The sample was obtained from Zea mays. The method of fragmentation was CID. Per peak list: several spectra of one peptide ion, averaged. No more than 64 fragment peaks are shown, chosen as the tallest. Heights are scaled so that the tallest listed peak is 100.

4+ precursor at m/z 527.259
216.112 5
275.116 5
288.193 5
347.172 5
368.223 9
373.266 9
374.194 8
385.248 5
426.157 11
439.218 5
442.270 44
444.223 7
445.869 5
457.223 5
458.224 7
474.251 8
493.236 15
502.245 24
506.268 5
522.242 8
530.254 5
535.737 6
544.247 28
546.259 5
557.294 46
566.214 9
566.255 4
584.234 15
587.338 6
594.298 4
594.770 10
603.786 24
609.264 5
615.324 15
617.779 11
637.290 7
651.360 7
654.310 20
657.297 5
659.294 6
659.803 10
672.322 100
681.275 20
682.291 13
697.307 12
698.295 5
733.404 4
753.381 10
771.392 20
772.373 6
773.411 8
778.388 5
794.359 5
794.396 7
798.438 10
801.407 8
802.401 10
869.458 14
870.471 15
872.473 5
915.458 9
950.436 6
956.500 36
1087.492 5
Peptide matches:
- HNIHLWNN(+0.98)GFTVDDGPLR, 95%
Modifications: deamidation on N8
Molecular formula: C94H136N28O28
Theoretical neutral mass: 2105.0079 Da
Explained intensity: 56%
What each peak is:
mz,ion
288.193,y2
347.172,b3-H2O
368.223,y3-NH3
385.248,y3
442.270,y4
445.869,b11+++
458.224,b7++
474.251,a4
502.245,b4
530.254,y10-NH3++
535.737,b9-NH3++
544.247,b9++
557.294,y5
587.338,a5
609.264,b10-NH3++
615.324,b5
617.779,b10++
654.310,y6-H2O
659.294,b11-H2O++
659.803,b11-NH3++
672.322,y6
753.381,y7-H2O
771.392,y7
773.411,a6
794.359,y14-NH3++
801.407,b6
915.458,b7
1087.492,b9